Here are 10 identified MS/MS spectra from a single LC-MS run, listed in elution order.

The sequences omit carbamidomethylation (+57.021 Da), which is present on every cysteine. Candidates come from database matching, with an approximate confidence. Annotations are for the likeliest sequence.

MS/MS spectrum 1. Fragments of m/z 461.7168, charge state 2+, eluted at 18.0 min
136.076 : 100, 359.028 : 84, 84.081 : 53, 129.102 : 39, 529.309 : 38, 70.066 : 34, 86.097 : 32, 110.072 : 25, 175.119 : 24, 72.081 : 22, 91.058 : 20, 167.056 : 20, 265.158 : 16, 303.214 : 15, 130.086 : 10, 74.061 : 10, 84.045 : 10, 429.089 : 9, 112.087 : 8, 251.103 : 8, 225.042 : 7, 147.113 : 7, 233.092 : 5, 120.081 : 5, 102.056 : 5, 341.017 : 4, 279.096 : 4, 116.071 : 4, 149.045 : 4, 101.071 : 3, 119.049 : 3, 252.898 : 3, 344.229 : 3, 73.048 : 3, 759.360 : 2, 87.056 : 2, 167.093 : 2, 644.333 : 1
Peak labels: 175.119 y1 +R; 303.214 y2 +K; 529.309 y4 +PE; 265.158 y4++; 644.333 y5 +D; 759.360 y6 +D; 279.096 b2 +YD; 251.103 a2; 70.066 Imm-P; 84.045 Imm-E-H2O; 84.081 Imm-K-NH3; 102.056 Imm-E; 112.087 Imm-R-NH3; 136.076 Imm-Y
Assignment: YDDPEKR
Posterior probability: 0.95
Backbone bonds with an ion: 5 of 6 | Order taken from the database: P4-E5

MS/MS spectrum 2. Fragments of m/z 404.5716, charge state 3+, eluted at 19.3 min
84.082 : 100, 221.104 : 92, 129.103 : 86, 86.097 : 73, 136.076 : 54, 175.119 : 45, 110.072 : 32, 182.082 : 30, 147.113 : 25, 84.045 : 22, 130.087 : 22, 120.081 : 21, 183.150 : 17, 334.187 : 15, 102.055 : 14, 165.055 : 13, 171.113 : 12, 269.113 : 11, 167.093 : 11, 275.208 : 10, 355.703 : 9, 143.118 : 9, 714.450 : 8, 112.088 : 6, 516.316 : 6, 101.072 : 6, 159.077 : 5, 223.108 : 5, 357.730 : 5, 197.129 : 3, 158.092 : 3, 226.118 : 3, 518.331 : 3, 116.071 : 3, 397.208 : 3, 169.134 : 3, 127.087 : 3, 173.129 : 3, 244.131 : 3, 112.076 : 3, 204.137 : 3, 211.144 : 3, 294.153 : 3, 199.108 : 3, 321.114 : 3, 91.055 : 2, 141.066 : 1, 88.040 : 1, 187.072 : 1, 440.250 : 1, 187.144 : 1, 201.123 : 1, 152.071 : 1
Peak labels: 147.113 y1 +K; 275.208 y2 +K; 518.331 y4 +KD; 714.450 y6 +PV; 357.730 y6++; 199.108 b2 +TP; 129.103 y1-H2O; 130.087 y1-NH3; 171.113 a2; 84.045 Imm-E-H2O; 84.082 Imm-K-NH3; 86.097 Imm-L/I; 88.040 Imm-D; 102.055 Imm-E
Assignment: TPLGEPVKDKK
Posterior probability: 0.99
Backbone bonds with an ion: 5 of 10 | Order taken from the database: T1-P2, L3-E5, P6-V7, K8-D9

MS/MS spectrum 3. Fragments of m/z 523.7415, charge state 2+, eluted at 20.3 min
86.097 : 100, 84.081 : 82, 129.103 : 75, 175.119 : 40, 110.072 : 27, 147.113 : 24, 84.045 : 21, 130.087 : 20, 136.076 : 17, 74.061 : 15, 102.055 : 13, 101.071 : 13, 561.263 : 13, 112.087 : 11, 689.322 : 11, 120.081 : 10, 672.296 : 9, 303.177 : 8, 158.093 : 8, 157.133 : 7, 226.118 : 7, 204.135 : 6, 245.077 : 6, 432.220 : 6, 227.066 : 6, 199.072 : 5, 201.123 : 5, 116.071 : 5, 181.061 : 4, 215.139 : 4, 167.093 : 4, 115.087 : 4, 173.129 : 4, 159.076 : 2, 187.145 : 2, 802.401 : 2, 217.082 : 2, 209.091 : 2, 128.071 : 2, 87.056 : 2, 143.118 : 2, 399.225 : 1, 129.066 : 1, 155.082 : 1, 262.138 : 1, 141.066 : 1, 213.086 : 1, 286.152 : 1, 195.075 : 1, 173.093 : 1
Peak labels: 175.119 y1 +R; 303.177 y2 +Q; 432.220 y3 +E; 561.263 y4 +E; 689.322 y5 +Q; 802.401 y6 +L; 245.077 b2 +ED; 158.093 y1-NH3; 286.152 y2-NH3; 672.296 y5-NH3; 227.066 b2-H2O; 102.055 a1; 217.082 a2; 84.045 Imm-E-H2O; 86.097 Imm-L/I; 101.071 Imm-Q; 112.087 Imm-R-NH3
Assignment: EDLQEEQR
Posterior probability: 0.99
Backbone bonds with an ion: 6 of 7 | Order taken from the database: E1-D2

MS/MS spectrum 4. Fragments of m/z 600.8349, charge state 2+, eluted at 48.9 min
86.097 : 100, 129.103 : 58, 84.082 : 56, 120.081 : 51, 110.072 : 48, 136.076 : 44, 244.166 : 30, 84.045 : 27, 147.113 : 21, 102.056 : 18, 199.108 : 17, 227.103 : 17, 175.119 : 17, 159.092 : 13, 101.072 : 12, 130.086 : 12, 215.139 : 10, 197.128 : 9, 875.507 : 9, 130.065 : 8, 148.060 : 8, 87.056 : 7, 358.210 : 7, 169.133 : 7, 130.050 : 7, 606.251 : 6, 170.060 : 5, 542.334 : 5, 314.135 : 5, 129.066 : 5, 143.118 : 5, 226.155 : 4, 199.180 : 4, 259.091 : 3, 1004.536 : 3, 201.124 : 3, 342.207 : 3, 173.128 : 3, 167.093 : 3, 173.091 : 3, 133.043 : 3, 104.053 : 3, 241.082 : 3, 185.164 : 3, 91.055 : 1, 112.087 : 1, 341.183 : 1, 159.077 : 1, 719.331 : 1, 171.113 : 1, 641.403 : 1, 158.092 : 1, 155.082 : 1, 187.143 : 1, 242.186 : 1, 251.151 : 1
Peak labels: 147.113 y1 +K; 244.166 y2 +P; 358.210 y3 +N; 542.334 y5 +AL; 641.403 y6 +V; 875.507 y8 +SF; 1004.536 y9 +E; 197.128 b2 +VP; 129.103 y1-H2O; 130.086 y1-NH3; 226.155 y2-H2O; 341.183 y3-NH3; 169.133 a2; 314.135 internal PES; 84.045 Imm-E-H2O; 84.082 Imm-K-NH3; 86.097 Imm-L/I; 87.056 Imm-N; 102.056 Imm-E; 120.081 Imm-F
Assignment: VPESFVALNPK
Posterior probability: 0.99
Backbone bonds with an ion: 7 of 10 | Order taken from the database: V1-P2, S4-F5, A7-L8

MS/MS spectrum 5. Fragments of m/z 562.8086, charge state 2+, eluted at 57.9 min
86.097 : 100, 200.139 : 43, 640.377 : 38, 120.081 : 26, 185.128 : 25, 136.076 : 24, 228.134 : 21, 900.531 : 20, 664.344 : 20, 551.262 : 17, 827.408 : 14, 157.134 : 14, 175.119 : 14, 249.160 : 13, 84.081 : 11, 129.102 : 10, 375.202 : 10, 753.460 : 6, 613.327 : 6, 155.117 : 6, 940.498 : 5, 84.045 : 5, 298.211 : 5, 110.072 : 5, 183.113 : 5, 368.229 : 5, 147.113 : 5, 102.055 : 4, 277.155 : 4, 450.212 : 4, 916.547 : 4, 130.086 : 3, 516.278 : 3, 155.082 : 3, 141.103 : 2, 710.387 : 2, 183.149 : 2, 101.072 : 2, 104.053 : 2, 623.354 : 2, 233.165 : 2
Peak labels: 175.119 y1 +R; 450.212 y4 +SMG; 551.262 y5 +T; 664.344 y6 +I; 827.408 y7 +Y; 940.498 y8 +L; 185.128 b2 +LA; 298.211 b3 +L; 157.134 a2; 249.160 internal LY-CO; 277.155 internal LY; 86.097 Imm-L/I; 104.053 Imm-M; 136.076 Imm-Y
Assignment: LALYITSMGR
Posterior probability: 0.99
Backbone bonds with an ion: 6 of 9 | Order taken from the database: L1-A2, S7-G9

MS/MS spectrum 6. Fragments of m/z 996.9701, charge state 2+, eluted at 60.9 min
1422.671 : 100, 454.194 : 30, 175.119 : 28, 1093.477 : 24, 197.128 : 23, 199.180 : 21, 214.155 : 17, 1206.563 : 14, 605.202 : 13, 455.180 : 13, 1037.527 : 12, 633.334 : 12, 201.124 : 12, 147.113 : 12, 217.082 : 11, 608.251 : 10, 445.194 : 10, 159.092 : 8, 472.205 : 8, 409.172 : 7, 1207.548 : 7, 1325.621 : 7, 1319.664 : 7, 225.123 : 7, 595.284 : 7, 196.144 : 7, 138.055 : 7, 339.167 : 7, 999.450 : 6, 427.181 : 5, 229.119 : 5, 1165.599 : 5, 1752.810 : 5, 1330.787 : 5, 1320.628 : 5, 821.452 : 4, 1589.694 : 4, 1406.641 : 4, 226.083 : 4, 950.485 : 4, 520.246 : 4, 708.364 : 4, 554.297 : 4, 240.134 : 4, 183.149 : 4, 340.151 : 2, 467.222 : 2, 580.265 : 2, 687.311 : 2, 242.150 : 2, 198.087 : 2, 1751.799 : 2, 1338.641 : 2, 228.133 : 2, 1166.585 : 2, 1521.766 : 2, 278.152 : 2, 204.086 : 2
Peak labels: 175.119 y1 +R; 467.222 y3 +YE; 595.284 y4 +Q; 708.364 y5 +L; 821.452 y6 +L; 950.485 y7 +E; 1037.527 y8 +S; 1165.599 y9 +Q; 1325.621 y10 +C; 1422.671 y11 +P; 1751.799 y14 +DDV; 242.150 b2 +QI; 472.205 b4 +DD; 225.123 b2-NH3; 339.167 b3-H2O; 340.151 b3-NH3; 454.194 b4-H2O; 455.180 b4-NH3; 214.155 a2; 197.128 internal VP; 201.124 internal ID-CO; 217.082 internal SE; 229.119 internal ID; 427.181 internal DDVP
Assignment: QIDDVPCQSELLQYER
Posterior probability: 0.99
Backbone bonds with an ion: 12 of 15 | Order taken from the database: Q1-I2, Y14-E15

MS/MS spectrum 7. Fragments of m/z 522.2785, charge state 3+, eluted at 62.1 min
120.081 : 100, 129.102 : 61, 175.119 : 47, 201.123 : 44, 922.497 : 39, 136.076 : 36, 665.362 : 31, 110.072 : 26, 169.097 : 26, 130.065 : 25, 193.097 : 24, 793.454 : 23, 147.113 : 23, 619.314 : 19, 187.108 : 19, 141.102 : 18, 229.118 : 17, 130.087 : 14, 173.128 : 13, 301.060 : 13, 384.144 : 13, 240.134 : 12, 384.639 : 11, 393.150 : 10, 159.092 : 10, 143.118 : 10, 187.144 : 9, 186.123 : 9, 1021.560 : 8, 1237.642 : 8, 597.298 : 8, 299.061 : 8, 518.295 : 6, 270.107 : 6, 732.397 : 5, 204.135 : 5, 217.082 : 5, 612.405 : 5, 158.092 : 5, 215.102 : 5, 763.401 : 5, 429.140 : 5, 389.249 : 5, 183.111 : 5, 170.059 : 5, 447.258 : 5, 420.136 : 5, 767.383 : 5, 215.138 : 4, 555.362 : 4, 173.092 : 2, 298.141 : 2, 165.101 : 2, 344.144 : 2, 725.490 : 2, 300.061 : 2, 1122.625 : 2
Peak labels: 175.119 y1 +R; 389.249 y3 +TL; 518.295 y4 +E; 665.362 y5 +F; 793.454 y6 +K; 922.497 y7 +E; 1021.560 y8 +V; 1122.625 y9 +T; 1237.642 y10 +D; 619.314 y10++; 215.102 b2 +VD; 158.092 y1-NH3; 186.123 y3-H2O++; 187.108 a2; 344.144 internal DID; 120.081 Imm-F
Assignment: VDIDTVEKFETLR
Posterior probability: 0.99
Backbone bonds with an ion: 10 of 12 | Order taken from the database: V1-D2, T11-L12

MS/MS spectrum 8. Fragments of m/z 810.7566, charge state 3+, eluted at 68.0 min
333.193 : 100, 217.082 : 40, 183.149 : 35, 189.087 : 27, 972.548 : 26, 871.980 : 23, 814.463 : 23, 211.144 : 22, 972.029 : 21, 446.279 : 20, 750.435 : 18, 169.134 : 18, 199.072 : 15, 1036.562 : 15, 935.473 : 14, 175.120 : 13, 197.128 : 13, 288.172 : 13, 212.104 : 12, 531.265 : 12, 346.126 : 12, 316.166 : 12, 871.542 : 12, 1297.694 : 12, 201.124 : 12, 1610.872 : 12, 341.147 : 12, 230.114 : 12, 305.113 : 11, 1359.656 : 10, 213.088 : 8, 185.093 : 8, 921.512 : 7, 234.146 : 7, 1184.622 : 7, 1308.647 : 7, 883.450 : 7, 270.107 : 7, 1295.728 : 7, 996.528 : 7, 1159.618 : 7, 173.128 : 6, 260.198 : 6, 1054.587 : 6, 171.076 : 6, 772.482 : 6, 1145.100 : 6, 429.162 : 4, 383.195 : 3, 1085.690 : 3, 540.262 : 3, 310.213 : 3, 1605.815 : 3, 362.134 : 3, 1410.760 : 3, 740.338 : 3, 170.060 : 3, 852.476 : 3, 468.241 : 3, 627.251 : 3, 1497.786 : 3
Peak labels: 333.193 y2 +WK; 446.279 y3 +I; 750.435 y13++; 814.463 y14++ +Q; 871.980 y15++ +D; 921.512 y16++ +V; 972.029 y17++ +T; 1036.562 y18++ +E; 230.114 b3 +AAS; 316.166 y2-NH3; 212.104 b3-H2O; 341.147 b4-H2O; 346.126 internal SEE
Assignment: AASEETVDQPTRVESVTALIWK
Posterior probability: 0.90
Backbone bonds with an ion: 9 of 21 | Order taken from the database: A1-S3, P10-L19, W21-K22

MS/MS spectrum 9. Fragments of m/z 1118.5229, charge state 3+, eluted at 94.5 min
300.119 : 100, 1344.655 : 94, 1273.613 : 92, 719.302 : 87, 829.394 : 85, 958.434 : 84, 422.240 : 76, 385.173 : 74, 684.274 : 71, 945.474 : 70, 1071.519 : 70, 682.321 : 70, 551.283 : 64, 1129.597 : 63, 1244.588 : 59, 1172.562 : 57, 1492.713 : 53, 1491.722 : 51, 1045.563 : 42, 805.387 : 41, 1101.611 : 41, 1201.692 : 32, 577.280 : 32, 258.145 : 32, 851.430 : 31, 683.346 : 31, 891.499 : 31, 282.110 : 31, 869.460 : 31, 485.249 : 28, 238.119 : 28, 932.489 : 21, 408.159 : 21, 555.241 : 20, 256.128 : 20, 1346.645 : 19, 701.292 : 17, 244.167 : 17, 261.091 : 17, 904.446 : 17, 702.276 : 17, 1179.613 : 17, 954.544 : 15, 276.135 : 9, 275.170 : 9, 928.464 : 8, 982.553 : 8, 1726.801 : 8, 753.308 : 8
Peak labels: 275.170 y2 +QK; 422.240 y3 +F; 551.283 y4 +E; 682.321 y5 +M; 829.394 y6 +F; 958.434 y7 +E; 1071.519 y8 +L; 1172.562 y9 +T; 1273.613 y10 +T; 1344.655 y11 +A; 1491.722 y12 +F; 945.474 b8; 1244.588 b11 +PSD; 258.145 y2-NH3; 238.119 internal PSA-H2O; 256.128 internal PSA; 261.091 internal ME; 276.135 internal FQ; 282.110 internal PSD-H2O; 300.119 internal PSD; 385.173 internal PSAE; 408.159 internal EFM; 555.241 internal PSDPSA; 1492.713 y12 isotope
Assignment: LIKNEESMPSDPSAESFFATTLEFMEFQK
Posterior probability: 0.90
Backbone bonds with an ion: 13 of 28 | Order taken from the database: L1-M8, P9-D11, P12-F17, Q28-K29

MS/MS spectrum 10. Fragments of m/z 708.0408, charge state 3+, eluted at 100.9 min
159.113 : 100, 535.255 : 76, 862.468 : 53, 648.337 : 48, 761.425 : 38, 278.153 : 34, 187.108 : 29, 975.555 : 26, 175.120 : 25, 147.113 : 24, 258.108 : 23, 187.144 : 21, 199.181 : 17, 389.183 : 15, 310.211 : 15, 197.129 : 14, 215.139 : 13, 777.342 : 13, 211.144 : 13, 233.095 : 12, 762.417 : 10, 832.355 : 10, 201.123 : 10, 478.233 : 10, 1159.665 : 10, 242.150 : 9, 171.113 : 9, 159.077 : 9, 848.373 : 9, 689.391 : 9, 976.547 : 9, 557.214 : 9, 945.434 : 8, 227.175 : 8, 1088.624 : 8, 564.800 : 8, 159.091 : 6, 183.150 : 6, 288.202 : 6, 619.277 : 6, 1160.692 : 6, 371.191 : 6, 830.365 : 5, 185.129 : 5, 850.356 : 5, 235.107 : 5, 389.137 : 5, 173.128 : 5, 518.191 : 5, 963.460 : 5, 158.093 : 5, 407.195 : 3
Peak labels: 147.113 y1 +K; 278.153 y2 +M; 407.195 y3 +E; 478.233 y4 +A; 535.255 y5 +G; 648.337 y6 +I; 761.425 y7 +L; 862.468 y8 +T; 975.555 y9 +L; 1159.665 y11 +AL; 187.108 b2 +SV; 850.356 b9; 389.183 y3-H2O; 557.214 b6-H2O; 832.355 b9-H2O; 945.434 b10-H2O; 159.113 a2; 159.077 internal SA; 171.113 internal GI; 185.129 internal IA; 187.144 internal LT-CO; 197.129 internal LT-H2O; 199.181 internal LL-CO; 215.139 internal LT; 227.175 internal LL; 242.150 internal AGI; 258.108 internal GAE; 371.191 internal IGAE
Assignment: SVSADDFAGIALLTLIGAEMK
Posterior probability: 0.99
Backbone bonds with an ion: 12 of 20 | Order taken from the database: S1-V2, S3-G9, A11-L12

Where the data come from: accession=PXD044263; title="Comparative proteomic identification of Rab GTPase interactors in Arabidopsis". Species: Arabidopsis thaliana. Recorded for this sample: strain: Col-0; material: roots; treatment: naphthyl acetic acid; dose: 5 µM; time: 3 days after treatment (17 days growth); medium: 0.3x Murashige and Skoog, 1% sucrose, liquid; extract: anti-GFP co-immunoprecipitation of crosslinked microsomes. Cleaved with trypsin. Source instrument: Q Exactive.